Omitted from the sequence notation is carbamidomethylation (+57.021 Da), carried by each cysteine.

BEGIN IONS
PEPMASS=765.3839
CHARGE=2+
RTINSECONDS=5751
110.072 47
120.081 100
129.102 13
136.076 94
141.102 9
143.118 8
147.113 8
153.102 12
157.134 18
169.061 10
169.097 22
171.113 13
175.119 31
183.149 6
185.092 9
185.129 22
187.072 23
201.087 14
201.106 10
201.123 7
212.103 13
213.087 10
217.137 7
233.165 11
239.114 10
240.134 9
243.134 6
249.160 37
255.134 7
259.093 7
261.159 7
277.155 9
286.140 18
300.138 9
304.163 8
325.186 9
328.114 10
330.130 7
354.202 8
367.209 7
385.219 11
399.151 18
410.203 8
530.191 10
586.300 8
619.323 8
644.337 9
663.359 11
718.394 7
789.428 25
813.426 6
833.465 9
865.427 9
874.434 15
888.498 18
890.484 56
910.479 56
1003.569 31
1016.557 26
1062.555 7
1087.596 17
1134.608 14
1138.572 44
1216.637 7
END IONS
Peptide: YLDPMPNLYFTR
Est. probability: 0.90
Runners-up: none close
Modifications: none
Monoisotopic mass: 1528.7384 Da
Precursor error: +9.7 ppm
Intensity explained: 35%
Backbone bonds with an ion: 6 of 11
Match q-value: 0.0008
Neutral mass: 1528.753 Da
Stretches of unproven order: Y1-L2, P4-M5, N7-L8, Y9-T11
Interpreted peaks:
ion	m/z
y1	175.12
y4	586.30
y6	813.43
y7	910.48
y9	1138.57
b2	277.16
a2	249.16
internal-PNL	325.19
Imm-F	120.08
Imm-Y	136.08

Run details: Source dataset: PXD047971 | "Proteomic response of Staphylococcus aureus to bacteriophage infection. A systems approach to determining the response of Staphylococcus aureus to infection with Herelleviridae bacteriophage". Sample origin: Staphylococcus aureus. The sample: strain: SA191REV (sequence type 239); material: cells; medium: LB. Protease used: trypsin. The instrument used was Q Exactive HF.